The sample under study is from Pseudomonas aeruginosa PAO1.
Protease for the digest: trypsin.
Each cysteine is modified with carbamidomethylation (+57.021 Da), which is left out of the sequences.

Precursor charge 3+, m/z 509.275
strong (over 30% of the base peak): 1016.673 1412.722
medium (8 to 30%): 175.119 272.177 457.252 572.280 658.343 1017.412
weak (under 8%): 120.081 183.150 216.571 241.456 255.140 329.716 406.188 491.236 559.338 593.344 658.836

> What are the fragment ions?
175.119	y(1) +R
457.252	y(4) +GQP
572.280	y(5) +D
658.343	y(11)++
1412.722	y(12) +P
183.150	a(2)
593.344	internal PIRPE
120.081	imm. F

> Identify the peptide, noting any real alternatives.
LPIRPEFTDGQPR (very high)

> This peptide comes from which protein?
Neutral ceramidase (PA0845, Q9I596), residues 331 to 343.

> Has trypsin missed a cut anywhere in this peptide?
No, none.

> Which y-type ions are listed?
y1, y4, y5, y11 and y12.

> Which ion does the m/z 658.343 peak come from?
That peak, m/z 658.343, is y(11)++: the last 11 residues (IRPEFTDGQPR), charge 2+.